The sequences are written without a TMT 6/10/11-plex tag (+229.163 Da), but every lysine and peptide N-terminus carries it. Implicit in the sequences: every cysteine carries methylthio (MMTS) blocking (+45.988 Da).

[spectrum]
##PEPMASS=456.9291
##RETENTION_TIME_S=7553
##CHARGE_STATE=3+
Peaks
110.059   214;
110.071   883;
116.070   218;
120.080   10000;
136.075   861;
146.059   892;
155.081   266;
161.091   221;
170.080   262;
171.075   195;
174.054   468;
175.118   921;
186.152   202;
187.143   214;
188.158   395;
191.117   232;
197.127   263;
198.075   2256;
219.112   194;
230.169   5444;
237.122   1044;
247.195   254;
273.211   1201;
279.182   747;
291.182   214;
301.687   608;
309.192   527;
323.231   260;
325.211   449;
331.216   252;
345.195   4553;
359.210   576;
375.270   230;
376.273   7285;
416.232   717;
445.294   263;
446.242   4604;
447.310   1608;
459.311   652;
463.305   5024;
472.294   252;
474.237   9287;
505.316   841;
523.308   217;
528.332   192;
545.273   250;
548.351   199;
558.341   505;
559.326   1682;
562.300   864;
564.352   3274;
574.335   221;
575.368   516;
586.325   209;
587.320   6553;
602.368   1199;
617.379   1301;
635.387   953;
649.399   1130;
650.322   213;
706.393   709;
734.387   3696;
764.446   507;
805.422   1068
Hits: {"DEIFATSK": "secure, 99%"}
Mods: only the fixed ones
Monoisotopic mass: 1367.7702 Da
Mass error: -3.5 ppm
Explained intensity: 73%
Observed mass: 1367.765 Da
Matched peaks:
120.080  Imm-F
191.117  FA-CO internal
219.112  FA internal
230.169  intact tag
309.192  y4-H2O 2+
345.195  b1
376.273  y1
445.294  y2-H2O
446.242  a2
463.305  y2
474.237  b2
559.326  a3
564.352  y3
587.320  b3
617.379  y4-H2O
635.387  y4
706.393  a4
734.387  b4
764.446  y5-H2O
805.422  b5

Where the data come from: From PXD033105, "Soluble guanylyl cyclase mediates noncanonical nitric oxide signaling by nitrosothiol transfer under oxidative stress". Species in the dataset: Mus musculus and Rattus norvegicus. Digestion: trypsin. The instrument was Q Exactive HF.